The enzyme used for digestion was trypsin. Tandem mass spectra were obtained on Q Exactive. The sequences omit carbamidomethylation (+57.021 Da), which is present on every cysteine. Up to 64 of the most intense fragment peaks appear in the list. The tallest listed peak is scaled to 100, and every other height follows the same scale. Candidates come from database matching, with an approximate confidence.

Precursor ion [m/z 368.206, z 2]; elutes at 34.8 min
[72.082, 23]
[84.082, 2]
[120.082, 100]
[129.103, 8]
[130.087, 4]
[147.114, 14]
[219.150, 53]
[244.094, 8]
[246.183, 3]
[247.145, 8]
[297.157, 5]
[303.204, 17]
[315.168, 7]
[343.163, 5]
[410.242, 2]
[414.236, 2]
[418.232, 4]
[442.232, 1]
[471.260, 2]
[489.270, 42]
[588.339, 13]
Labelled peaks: [(72.08, "immonium V"), (84.08, "immonium K-NH3"), (120.08, "immonium F"), (129.10, "y1-H2O"), (130.09, "y1-NH3"), (147.11, "y1"), (219.15, "a2"), (244.09, "int(ADG)"), (246.18, "y2"), (247.15, "b2"), (303.20, "y3"), (343.16, "int(VADG)"), (418.23, "y4"), (471.26, "y5-H2O"), (489.27, "y5"), (588.34, "y6")]
Best candidate: FVADGVK (very strong, 99%)
Molecular formula: C34H54N8O10
Theoretical neutral mass: 734.3963 Da
Matched intensity: 95%
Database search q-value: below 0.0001
Observed mass: 734.397 Da
Order taken from the database: none